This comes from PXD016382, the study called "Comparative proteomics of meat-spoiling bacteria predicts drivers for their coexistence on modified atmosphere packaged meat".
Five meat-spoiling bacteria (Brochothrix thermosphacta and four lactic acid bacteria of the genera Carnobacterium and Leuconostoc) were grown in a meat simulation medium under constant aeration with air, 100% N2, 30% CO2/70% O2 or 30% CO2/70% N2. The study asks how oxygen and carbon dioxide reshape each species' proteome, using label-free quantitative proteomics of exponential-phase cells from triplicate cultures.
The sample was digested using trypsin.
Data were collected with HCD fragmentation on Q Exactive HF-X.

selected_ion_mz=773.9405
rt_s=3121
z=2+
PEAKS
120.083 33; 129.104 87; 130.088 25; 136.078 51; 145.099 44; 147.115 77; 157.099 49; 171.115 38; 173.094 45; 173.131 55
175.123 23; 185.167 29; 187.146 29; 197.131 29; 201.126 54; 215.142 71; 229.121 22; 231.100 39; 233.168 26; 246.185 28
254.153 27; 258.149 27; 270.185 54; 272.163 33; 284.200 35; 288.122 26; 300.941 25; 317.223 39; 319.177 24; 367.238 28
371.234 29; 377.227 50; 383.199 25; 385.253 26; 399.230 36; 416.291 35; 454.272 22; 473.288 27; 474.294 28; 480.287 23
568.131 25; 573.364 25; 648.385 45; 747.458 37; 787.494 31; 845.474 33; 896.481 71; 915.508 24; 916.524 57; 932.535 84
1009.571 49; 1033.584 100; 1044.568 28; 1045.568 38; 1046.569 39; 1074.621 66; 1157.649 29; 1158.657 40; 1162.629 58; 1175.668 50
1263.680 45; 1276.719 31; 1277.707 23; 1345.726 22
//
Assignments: {"129.104": "y1-H2O", "130.088": "y1-NH3", "147.115": "y1", "171.115": "b2", "246.185": "y2", "254.153": "int GLT-H2O", "258.149": "int VSA", "272.163": "int GLT", "284.200": "b3", "288.122": "int ETG", "367.238": "b4-H2O", "371.234": "int VSAI", "377.227": "y3", "385.253": "b4", "473.288": "y4-NH3", "648.385": "y6", "747.458": "y7", "915.508": "y9-NH3", "932.535": "y9", "1033.584": "y10", "1162.629": "y11", "1263.680": "y12"}
Likeliest peptide: LGLTETGQVSAIMVK
How sure: 0.99
Other contenders: none found
Modified residues: none
Calculated mass: 1545.8436 Da
Precursor mass error: +14.7 ppm
Share of listed intensity explained: 38%
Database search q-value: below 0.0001